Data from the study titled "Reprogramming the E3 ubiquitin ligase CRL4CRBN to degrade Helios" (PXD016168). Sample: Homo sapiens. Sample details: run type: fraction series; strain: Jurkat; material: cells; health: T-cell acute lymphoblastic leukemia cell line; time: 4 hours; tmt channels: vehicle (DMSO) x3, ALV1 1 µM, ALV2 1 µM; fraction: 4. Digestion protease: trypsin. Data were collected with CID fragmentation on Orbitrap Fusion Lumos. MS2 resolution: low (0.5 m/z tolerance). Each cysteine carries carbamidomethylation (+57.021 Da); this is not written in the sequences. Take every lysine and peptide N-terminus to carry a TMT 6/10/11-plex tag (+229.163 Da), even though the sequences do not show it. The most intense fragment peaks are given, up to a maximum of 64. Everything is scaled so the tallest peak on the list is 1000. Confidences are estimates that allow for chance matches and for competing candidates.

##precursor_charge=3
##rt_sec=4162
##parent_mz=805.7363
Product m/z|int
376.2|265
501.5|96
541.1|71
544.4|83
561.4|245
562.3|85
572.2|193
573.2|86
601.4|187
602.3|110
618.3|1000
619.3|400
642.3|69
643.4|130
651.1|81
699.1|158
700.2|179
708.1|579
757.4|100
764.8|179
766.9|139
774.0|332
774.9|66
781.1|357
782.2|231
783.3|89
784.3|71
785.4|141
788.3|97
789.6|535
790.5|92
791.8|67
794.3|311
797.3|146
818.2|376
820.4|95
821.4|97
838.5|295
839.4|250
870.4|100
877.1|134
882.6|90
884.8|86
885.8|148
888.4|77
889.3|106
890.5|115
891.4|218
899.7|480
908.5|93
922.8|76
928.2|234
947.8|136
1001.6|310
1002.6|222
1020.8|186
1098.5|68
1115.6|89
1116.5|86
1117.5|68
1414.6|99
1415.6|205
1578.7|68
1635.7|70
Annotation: 376.2 y_1, 501.5 y_7(2+) or b_9(2+), 561.4 y_3, 562.3 y_3 iso1, 572.2 b_4, 573.2 b_4 iso1, 618.3 y_4, 619.3 y_4 iso1, 643.4 b_5, 651.1 y_10(2+), 700.2 b_6, 708.1 y_11(2+) or b_13(2+), 764.8 y_12(2+), 781.1 y_5, 782.2 y_5 iso1, 789.6 b_14(2+), 818.2 b_15(2+), 820.4 y_6-H2O, 821.4 y_6-NH3, 838.5 y_6, 870.4 b_8-H2O, 888.4 b_8, 890.5 b_16-H2O(2+), 899.7 b_16(2+), 922.8 y_16(2+), 928.2 b_17(2+), 1001.6 y_7 or b_9, 1020.8 b_19(2+), 1115.6 b_10, 1414.6 y_11 or b_13
Possible sequences:
- IGGDAGTSLNSN(-17.03)DYGYGGQK (prob. 50%)
- IGGDAGTSLN(-17.03)SNDYGYGGQK (prob. 20%)
Localization is not certain.
Measured neutral mass: 2414.187 Da